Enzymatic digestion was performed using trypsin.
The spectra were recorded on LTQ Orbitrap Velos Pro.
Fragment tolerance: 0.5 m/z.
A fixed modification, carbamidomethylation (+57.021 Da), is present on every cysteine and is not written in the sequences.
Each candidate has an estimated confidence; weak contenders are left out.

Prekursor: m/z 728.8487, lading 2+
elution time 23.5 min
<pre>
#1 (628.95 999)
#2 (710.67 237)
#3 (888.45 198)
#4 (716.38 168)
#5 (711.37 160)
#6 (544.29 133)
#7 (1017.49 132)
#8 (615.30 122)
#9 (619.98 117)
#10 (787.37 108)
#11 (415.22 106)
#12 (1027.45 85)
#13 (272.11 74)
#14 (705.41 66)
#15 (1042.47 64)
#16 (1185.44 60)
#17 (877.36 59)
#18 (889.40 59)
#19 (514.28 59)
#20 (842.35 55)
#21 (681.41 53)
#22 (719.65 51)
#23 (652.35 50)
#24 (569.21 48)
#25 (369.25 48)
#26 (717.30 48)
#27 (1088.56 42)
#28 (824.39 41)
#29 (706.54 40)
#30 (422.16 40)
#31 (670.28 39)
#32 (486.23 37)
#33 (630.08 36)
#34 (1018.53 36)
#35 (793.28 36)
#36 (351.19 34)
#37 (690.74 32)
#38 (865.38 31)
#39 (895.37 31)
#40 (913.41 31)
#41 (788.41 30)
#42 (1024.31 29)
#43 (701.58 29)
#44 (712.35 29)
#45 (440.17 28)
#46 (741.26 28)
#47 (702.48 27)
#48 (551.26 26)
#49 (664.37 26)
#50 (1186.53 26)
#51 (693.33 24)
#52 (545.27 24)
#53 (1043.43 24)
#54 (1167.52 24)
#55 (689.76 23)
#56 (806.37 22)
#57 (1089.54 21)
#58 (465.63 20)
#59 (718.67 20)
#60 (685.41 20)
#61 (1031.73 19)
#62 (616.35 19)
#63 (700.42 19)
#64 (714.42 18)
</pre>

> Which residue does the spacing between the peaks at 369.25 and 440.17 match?
The residue matching the gap of 70.92 is alanine (A), residue mass 71.04.

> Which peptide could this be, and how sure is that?
EAPAAETATAEE(+14.02)PR (probable)

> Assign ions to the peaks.
* 272.11 = y2
* 351.19 = b4-H2O
* 369.25 = b4
* 415.22 = y3
* 422.16 = b5-H2O
* 440.17 = b5
* 544.29 = y4
* 545.27 = y4 isotope
* 551.26 = b6-H2O
* 569.21 = b6
* 615.30 = y5
* 616.35 = y5 isotope
* 619.98 = y12-H2O++
* 628.95 = y12++
* 652.35 = b7-H2O
* 664.37 = y13++
* 670.28 = b7
* 716.38 = y6
* 717.30 = y6 isotope
* 741.26 = b8
* 787.37 = y7
* 788.41 = y7 isotope
* 824.39 = b9-H2O
* 842.35 = b9
* 888.45 = y8
* 889.40 = y8 isotope
* 895.37 = b10-H2O
* 913.41 = b10
* 1017.49 = y9
* 1018.53 = y9 isotope
* 1042.47 = b11
* 1043.43 = b11 isotope
* 1088.56 = y10
* 1089.54 = y10 isotope
* 1167.52 = b12-H2O
* 1185.44 = b12
* 1186.53 = b12 isotope